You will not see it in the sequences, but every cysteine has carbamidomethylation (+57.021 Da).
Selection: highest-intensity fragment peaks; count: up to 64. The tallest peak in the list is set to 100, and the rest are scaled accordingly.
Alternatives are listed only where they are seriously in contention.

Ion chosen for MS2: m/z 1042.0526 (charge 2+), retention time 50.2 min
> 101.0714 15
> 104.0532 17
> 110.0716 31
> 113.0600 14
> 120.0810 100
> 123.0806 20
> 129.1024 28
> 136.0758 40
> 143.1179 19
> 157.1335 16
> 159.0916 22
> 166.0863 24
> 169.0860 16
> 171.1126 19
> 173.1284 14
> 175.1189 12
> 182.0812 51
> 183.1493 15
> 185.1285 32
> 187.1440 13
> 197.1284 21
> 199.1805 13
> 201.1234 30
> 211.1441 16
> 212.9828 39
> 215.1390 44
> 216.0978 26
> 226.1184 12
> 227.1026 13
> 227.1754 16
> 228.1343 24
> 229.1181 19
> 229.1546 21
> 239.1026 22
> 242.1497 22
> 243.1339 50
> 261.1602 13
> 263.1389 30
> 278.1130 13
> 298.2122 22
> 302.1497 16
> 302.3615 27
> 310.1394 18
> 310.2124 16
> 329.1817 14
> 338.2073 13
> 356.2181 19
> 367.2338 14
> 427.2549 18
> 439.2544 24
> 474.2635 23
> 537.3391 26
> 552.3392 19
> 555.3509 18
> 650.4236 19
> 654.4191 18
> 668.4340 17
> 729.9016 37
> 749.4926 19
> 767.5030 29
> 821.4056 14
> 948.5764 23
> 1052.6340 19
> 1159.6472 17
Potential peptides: {"EILTLNPHQLIEGMAIAGY": 0.85}
Formula: C94H151N23O28S; Calculated monoisotopic mass: 2082.0820 Da; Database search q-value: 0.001; Order not shown by the fragments: E1-I2, T4-L10, I11-G13, M14-I16
Interpreted peaks:
- 182.0812: y1
- 243.1339: b2
- 215.1390: a2
- 136.0758: imm(Y)
- 729.9016: b13++
- 110.0716: imm(H)
- 439.2544: b4-H2O
- 242.1497: int. IAG
- 239.1026: y2
- 356.2181: b3
- 552.3392: b5-H2O
- 310.1394: y3
- 1159.6472: b10
- 104.0532: imm(M)
- 101.0714: imm(Q)
- 329.1817: int. TLN
- 338.2073: b3-H2O

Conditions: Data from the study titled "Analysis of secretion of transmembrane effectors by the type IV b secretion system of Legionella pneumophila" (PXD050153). Sampled organism(s): Legionella pneumophila. Proteins were cut into peptides with trypsin. The instrument in this experiment was Q Exactive; ions were fragmented by HCD.